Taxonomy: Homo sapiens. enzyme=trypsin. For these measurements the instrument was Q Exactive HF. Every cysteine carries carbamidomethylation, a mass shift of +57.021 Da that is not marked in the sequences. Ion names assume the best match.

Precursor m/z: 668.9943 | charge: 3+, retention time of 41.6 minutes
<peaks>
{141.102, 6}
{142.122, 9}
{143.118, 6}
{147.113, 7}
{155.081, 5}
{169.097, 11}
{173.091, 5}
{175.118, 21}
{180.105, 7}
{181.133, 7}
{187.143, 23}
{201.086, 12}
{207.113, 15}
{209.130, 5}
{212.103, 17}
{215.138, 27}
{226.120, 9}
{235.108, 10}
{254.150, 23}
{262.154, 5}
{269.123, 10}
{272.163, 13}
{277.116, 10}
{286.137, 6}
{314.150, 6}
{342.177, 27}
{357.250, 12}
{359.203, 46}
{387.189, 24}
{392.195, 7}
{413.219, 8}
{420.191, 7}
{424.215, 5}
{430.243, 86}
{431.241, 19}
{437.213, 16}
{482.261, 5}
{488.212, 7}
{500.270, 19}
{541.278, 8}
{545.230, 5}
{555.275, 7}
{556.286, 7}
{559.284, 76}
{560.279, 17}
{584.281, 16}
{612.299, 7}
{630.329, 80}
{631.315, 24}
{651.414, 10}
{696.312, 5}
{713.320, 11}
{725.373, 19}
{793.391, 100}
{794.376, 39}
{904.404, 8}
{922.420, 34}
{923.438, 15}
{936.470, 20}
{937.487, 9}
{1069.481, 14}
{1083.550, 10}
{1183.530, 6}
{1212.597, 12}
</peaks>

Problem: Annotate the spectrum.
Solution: {"141.102": "int PA-CO", "155.081": "int GP", "169.097": "int PA", "173.091": "int AE-CO", "175.118": "y1", "180.105": "y3++", "187.143": "a2", "201.086": "int AE", "207.113": "y4-NH3++", "212.103": "int PN", "215.138": "b2", "226.120": "int PAG", "235.108": "int YA", "254.150": "b3-H2O", "262.154": "y2", "269.123": "int GPN", "272.163": "b3", "277.116": "int FE", "286.137": "int GLD", "342.177": "y3-NH3", "359.203": "y3", "387.189": "int TGLD", "413.219": "y4-NH3", "430.243": "y4", "437.213": "int PAGPN", "482.261": "b5-H2O", "488.212": "int PNFE", "500.270": "b5", "541.278": "y5-H2O", "559.284": "y5", "584.281": "int PAGPNF", "612.299": "y6-H2O", "630.329": "y6", "696.312": "y13-NH3++", "725.373": "b8", "793.391": "y7", "904.404": "y8-H2O", "922.420": "y8", "936.470": "b10", "1069.481": "y9", "1083.550": "b11", "1183.530": "y10", "1212.597": "b12"}

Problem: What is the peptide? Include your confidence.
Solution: ITGLDPAGPNFEYAEAPSR (confidence 99%)

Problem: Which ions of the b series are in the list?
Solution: b2, b3, b5, b8, b10, b11 and b12.